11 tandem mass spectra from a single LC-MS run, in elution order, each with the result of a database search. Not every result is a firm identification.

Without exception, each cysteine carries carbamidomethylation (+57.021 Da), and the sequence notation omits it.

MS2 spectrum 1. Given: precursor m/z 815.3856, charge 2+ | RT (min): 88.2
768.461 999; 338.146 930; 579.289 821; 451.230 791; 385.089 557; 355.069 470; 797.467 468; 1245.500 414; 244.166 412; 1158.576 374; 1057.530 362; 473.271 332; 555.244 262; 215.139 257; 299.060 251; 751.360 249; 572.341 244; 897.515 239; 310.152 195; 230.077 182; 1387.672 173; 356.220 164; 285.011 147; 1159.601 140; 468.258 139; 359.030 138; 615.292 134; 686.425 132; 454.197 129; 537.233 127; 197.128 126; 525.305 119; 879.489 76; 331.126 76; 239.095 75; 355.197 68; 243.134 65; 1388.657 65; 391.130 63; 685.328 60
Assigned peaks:
244.166 → y2 +PK
473.271 → y4 +TQ
572.341 → y5 +V
768.461 → y7 +PV
897.515 → y8 +E
1057.530 → y9 +C
1158.576 → y10 +T
243.134 → b2 +EL
355.197 → y3-NH3
879.489 → y8-H2O
685.328 → y12-H2O^2
454.197 → b4-H2O
555.244 → b5-H2O
215.139 → a2
331.126 → internal-N[Deamidated]NT
391.130 → internal-TCE
525.305 → internal-PVVTQ
Possible sequences:
* ELN[Deamidated]NTCEPVVTQPK, 65%
* ELNN[Deamidated]TCEPVVTQPK, 25%
Localization is not certain.
Taxon: Homo sapiens

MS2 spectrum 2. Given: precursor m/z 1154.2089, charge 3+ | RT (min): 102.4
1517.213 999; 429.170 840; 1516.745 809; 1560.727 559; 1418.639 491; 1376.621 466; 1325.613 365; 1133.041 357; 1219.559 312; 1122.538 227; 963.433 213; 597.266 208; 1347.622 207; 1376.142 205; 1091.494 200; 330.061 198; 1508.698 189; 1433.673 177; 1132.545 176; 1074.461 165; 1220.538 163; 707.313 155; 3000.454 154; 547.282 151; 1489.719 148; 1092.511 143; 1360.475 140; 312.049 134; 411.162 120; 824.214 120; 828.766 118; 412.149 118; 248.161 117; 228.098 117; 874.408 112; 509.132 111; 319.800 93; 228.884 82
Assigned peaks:
248.161 → y2 +TK
547.282 → y7
707.313 → y8 +C
963.433 → y10 +QQ
1091.494 → y11 +Q
1219.559 → y12 +Q
1347.622 → y13 +Q
1418.639 → y14 +A
1560.727 → y16 +AA
1132.545 → y23^2
1325.613 → y27^2
1376.142 → y28^2 +T
1516.745 → y31^2 +PAL
228.098 → b2 +[Acetyl]-AN
429.170 → b4 +NS
597.266 → b6 +PA
1074.461 → y11-NH3
411.162 → b4-H2O
412.149 → b4-NH3
1133.041 → y23^2 iso1
Possible sequences:
* [Acetyl]-ANNSPALTGNSQPQHQAAAAAAQQQQQCGGGGATK, 90%
PTMs: acetylation on the N-terminus; Explained intensity: 61%; Taxon: Homo sapiens

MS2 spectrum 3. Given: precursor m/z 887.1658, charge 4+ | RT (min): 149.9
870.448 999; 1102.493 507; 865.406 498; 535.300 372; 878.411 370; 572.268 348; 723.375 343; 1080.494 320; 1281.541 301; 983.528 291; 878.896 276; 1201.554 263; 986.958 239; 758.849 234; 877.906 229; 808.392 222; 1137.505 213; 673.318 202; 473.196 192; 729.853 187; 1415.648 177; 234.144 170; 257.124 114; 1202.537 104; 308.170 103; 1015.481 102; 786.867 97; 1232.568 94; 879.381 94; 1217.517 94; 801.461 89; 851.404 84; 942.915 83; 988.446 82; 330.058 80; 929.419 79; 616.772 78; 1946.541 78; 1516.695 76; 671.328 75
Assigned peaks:
535.300 → y5
723.375 → y7 +ST
870.448 → y8 +F
983.528 → y9 +I
308.170 → b3 +LGH
616.772 → b13^2
673.318 → b14^2 +L
729.853 → b15^2 +L
786.867 → b16^2 +N
986.958 → b21^2
1015.481 → b22^2 +G
1137.505 → b24^2 +ED
1217.517 → b25^2 +C
1281.541 → b26^2 +Q
942.915 → b20-NH3^2
Possible sequences:
* LGHAGGNQSDASHLLNQSGGAGEDCQIFSTPGHPK at M+1, 85%
PTMs: only the fixed ones; Explained intensity: 43%; Taxon: Homo sapiens

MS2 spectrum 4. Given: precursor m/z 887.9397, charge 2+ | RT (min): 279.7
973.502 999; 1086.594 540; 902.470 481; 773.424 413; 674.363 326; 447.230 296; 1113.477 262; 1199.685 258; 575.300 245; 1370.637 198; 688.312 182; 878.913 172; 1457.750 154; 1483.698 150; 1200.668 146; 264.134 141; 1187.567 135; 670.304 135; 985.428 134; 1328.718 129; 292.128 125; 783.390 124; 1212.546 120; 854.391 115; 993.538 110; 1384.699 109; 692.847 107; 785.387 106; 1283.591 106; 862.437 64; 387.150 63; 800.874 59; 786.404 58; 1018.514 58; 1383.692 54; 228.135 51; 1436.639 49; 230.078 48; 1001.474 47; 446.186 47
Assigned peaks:
447.230 → y4
575.300 → y5 +Q
674.363 → y6 +V
773.424 → y7 +V
902.470 → y8 +E
973.502 → y9 +A
1086.594 → y10 +L
1199.685 → y11 +L
1328.718 → y12 +E
1457.750 → y13 +E
446.186 → b4
688.312 → b6 +EL
1001.474 → b9 +LAE
1384.699 → b13
670.304 → b6-H2O
783.390 → b7-H2O
228.135 → internal-VQ
387.150 → internal-QEE
Possible sequences:
* TSQEELLAEVVQGQSR at M+1, 90%
PTMs: none; Explained intensity: 65%; Taxon: Homo sapiens

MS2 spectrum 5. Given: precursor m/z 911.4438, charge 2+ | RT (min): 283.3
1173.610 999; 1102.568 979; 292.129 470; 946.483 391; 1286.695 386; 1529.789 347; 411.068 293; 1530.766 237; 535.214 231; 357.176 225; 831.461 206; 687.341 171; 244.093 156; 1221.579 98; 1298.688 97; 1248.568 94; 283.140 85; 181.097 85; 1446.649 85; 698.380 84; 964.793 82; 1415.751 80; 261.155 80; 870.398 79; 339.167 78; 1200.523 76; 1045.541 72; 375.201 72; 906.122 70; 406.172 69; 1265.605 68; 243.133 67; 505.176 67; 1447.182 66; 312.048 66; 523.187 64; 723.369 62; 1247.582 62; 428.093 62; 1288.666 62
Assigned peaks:
375.201 → y3 +AER
831.461 → y7
946.483 → y8 +D
1045.541 → y9 +V
1102.568 → y10 +G
1173.610 → y11 +A
1286.695 → y12 +L
1415.751 → y13 +E
1529.789 → y14 +N
292.129 → b2 +YQ
406.172 → b3 +N
535.214 → b4 +E
243.133 → internal-EL
244.093 → internal-NE
339.167 → internal-NEL-H2O
357.176 → internal-NEL
Possible sequences:
* YQNELAGVDTELLAER at M+1, 90%
PTMs: none; Explained intensity: 68%; Taxon: Homo sapiens

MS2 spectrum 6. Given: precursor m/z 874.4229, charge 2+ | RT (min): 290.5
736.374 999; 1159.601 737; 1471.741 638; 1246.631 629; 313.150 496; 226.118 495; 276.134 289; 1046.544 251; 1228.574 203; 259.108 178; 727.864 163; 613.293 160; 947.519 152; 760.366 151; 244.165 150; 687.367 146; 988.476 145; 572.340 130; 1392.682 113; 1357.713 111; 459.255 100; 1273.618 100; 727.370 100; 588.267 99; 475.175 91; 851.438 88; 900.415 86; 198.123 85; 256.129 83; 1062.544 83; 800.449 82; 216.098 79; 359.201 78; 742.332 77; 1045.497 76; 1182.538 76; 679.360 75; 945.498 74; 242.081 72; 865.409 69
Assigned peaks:
244.165 → y2 +PK
459.255 → y4 +TN
572.340 → y5 +I
687.367 → y6 +D
800.449 → y7 +L
947.519 → y8 +F
1062.544 → y9 +D
1159.601 → y10 +P
1246.631 → y11 +S
1471.741 → y13 +PQ
736.374 → y13^2
276.134 → b2 +FQ
727.370 → y13-H2O^2
727.864 → y13-NH3^2
259.108 → b2-NH3
198.123 → internal-QP-CO
216.098 → internal-QS
226.118 → internal-QP
313.150 → internal-PQS
588.267 → internal-PDFLD
Possible sequences:
* FQPQSPDFLDITNPK at M+1, 90%
PTMs: none; Explained intensity: 73%; Taxon: Homo sapiens

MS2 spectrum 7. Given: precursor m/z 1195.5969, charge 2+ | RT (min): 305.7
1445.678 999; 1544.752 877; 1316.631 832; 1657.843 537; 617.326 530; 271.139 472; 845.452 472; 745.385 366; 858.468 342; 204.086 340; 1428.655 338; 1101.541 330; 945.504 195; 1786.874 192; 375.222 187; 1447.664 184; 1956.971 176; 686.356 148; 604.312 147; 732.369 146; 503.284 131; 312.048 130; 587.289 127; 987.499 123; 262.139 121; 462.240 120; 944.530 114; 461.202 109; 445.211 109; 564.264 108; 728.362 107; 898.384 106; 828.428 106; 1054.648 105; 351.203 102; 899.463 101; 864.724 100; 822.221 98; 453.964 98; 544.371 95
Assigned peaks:
262.139 → y2 +DK
375.222 → y3 +L
503.284 → y4 +Q
617.326 → y5 +N
745.385 → y6 +Q
858.468 → y7 +L
987.499 → y8 +E
1101.541 → y9 +N
1316.631 → y11 +SQ
1445.678 → y12 +E
1544.752 → y13 +V
1657.843 → y14 +L
271.139 → b3 +AAQ
604.312 → b6 +YGL
732.369 → b7 +Q
845.452 → b8 +L
944.530 → b9 +V
728.362 → y6-NH3
1428.655 → y12-NH3
587.289 → b6-NH3
828.428 → b8-NH3
Possible sequences:
* AAQYGLQLVESQNELQNQLDK at M+1, 65%
* AAQYGLQ[Deamidated]LVESQNELQNQLDK, 20%
The extra dalton could be deamidation or an isotope peak.
Taxon: Homo sapiens

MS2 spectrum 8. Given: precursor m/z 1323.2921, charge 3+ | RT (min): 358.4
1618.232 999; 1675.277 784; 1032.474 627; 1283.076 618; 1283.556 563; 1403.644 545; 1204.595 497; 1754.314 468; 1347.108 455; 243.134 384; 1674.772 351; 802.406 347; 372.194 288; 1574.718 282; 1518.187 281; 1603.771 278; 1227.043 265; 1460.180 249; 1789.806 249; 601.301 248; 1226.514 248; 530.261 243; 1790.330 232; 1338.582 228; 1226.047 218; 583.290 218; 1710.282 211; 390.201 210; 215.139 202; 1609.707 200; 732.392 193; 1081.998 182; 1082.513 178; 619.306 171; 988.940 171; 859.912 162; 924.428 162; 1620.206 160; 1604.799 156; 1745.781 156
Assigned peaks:
1204.595 → y11
1603.771 → y15
802.406 → y15^2
859.912 → y16^2 +D
924.428 → y17^2 +E
988.940 → y18^2 +E
1032.474 → y19^2 +S
1081.998 → y20^2 +V
1226.047 → y22^2 +CQ
1283.076 → y23^2 +N
1347.108 → y24^2 +Q
1403.644 → y25^2 +L
1460.180 → y26^2 +L
1574.718 → y28^2 +ND
1618.232 → y29^2 +S
1674.772 → y30^2 +L
1710.282 → y31^2 +A
243.134 → b2 +EL
390.201 → b3 +F
619.306 → b6 +ASA
732.392 → b7 +L
1338.582 → y24-NH3^2
1609.707 → y29-NH3^2
372.194 → b3-H2O
530.261 → b5-H2O
601.301 → b6-H2O
215.139 → a2
1675.277 → y30^2 iso1
Possible sequences:
* ELFASALSNDLLQNCQVSEEDGRGEPAMESSQIVSR at M+1, 90%
PTMs: only the fixed ones; Explained intensity: 75%; Taxon: Homo sapiens

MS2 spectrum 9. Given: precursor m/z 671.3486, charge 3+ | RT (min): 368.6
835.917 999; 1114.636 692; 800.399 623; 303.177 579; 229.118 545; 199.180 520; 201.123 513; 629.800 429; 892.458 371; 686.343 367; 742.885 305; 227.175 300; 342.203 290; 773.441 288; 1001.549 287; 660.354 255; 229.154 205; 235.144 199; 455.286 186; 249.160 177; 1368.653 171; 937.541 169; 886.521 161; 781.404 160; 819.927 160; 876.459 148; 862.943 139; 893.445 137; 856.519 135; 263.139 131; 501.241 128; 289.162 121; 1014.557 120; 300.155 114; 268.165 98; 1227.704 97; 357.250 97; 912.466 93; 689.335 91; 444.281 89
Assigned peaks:
303.177 → y2 +QR
629.800 → y10^2
686.343 → y11^2 +I
742.885 → y12^2 +L
800.399 → y13^2 +D
835.917 → y14^2 +A
892.458 → y15^2 +L
229.118 → b2 +DL
342.203 → b3 +L
201.123 → a2
199.180 → internal-LL-CO
227.175 → internal-LL
300.155 → internal-LAD
Possible sequences:
* DLLADLIGCQRLPEDQR, 90%
PTMs: only the fixed ones; Explained intensity: 56%; Taxon: Homo sapiens

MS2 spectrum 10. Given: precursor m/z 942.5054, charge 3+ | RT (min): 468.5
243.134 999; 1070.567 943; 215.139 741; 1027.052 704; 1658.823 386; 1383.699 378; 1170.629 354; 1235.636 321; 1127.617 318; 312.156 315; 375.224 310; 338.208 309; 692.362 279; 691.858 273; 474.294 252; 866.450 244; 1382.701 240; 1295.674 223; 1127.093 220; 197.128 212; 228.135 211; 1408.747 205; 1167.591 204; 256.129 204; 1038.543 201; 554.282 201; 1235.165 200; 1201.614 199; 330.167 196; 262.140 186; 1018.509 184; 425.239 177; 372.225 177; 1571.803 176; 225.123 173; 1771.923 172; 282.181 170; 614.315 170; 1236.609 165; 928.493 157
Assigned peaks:
262.140 → y2 +DK
375.224 → y3 +L
474.294 → y4 +V
1038.543 → y9
1167.591 → y10 +E
1295.674 → y11 +Q
1408.747 → y12 +L
1571.803 → y13 +Y
1658.823 → y14 +S
1771.923 → y15 +L
1027.052 → y18^2 +PAL
1070.567 → y19^2 +S
1127.093 → y20^2 +I
1170.629 → y21^2 +S
1235.165 → y22^2 +E
243.134 → b2 +EL
225.123 → b2-H2O
338.208 → b3-H2O
554.282 → b5-H2O
215.139 → a2
256.129 → internal-SPA
282.181 → internal-PAL
312.156 → internal-LES-H2O
330.167 → internal-LES
Possible sequences:
* ELLESISPALLSYLQEHAQEVVLDK at M+1, 90%
PTMs: none; Explained intensity: 68%; Taxon: Homo sapiens

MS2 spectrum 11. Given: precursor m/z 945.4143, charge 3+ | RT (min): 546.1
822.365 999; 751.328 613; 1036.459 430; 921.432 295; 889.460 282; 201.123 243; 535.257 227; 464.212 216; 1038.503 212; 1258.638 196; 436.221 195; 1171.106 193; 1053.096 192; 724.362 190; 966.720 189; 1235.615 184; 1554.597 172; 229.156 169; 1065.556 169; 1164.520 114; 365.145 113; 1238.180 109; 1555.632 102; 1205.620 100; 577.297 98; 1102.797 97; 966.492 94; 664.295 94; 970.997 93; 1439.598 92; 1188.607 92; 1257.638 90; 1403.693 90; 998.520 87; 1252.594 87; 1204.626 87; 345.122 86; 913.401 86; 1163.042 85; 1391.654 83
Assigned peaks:
535.257 → y4
664.295 → y5 +E
751.328 → y6 +S
822.365 → y7 +A
921.432 → y8 +V
1036.459 → y9 +D
1164.520 → y10 +Q
1554.597 → y13 +DDC
365.145 → b3 +YSN
464.212 → b4 +V
577.297 → b5 +I
724.362 → b6 +F
966.492 → b8 +LE
1065.556 → b9 +V
229.156 → y2-NH3
436.221 → a4
Possible sequences:
* YSNVIFLEVDVDDCQDVASECEVK at M+1, 90%
PTMs: only the fixed ones; Explained intensity: 57%; Taxon: Homo sapiens

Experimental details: Sampled organism(s): Homo sapiens. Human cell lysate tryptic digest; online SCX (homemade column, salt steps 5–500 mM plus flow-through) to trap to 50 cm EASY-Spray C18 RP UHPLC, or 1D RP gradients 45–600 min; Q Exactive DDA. The sample: material: cell lysate tryptic digest; method: 1D RP UHPLC-MS/MS, 600 min gradient. Proteins were proteolysed with trypsin. The data were collected using HCD fragmentation.